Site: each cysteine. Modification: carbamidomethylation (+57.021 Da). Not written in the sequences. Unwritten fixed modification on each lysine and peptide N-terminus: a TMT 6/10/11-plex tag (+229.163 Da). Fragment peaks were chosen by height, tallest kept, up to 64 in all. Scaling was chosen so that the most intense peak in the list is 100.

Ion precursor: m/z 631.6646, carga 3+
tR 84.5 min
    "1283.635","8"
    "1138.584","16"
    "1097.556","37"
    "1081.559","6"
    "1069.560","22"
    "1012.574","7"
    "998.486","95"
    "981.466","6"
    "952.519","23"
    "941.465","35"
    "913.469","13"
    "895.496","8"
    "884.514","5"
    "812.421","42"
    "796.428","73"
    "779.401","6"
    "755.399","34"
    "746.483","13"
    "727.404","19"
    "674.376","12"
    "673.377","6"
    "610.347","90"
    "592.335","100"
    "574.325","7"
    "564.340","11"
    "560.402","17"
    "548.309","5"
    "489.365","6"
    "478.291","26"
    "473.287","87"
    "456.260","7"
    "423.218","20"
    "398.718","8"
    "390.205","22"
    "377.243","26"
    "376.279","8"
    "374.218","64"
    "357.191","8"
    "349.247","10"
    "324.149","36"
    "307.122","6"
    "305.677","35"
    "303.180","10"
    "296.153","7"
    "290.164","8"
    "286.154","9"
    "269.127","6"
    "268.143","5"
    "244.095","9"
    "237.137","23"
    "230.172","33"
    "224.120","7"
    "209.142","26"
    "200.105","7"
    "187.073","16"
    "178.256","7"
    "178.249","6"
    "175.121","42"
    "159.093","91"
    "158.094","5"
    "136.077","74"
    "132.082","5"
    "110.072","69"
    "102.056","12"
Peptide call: FTNYGEGVWHVAQR (0.99)
Formula: C84[13C]4H126N23[15N]O23; Theoretical neutral mass: 1891.9532 Da; Precursor mass error: +9.9 ppm; Backbone bonds with an ion: 13 of 13; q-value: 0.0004; Protein's organism: Desulfitobacterium hafniense; Termini: one end was not made by the enzyme
Fragment assignments:
- 102.056: Imm-E
- 110.072: Imm-H
- 136.077: Imm-Y
- 158.094: y1-NH3
- 159.093: Imm-W
- 175.121: y1
- 187.073: GE internal
- 200.105: AQ internal
- 209.142: HV-CO internal
- 230.172: whole tag
- 237.137: HV internal
- 244.095: GEG internal
- 286.154: y2-NH3
- 296.153: WH-CO internal
- 303.180: y2
- 305.677: y5++
- 324.149: WH internal
- 349.247: a1
- 357.191: y3-NH3
- 374.218: y3
- 377.243: b1
- 390.205: y6-NH3++
- 398.718: y6++
- 423.218: VWH internal
- 456.260: y4-NH3
- 473.287: y4
- 478.291: b2
- 564.340: a3
- 574.325: b3-H2O
- 592.335: b3
- 610.347: y5
- 727.404: a4
- 755.399: b4
- 779.401: y6-NH3
- 796.428: y6
- 812.421: b5
- 895.496: y7
- 913.469: a6
- 941.465: b6
- 952.519: y8
- 981.466: b7-NH3
- 998.486: b7
- 1069.560: a8
- 1081.559: y9
- 1097.556: b8
- 1138.584: y10
- 1283.635: b9

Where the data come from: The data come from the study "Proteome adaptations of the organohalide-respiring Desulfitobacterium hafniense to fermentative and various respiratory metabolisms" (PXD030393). Source organism: Desulfitobacterium hafniense DCB-2. Sample conditions: strain: DCB-2; material: cells; extract: OFF-Gel peptide fraction; fraction: 09. Proteins were digested with trypsin. The fragmentation method was HCD, and the measurements were made on Orbitrap Fusion Lumos.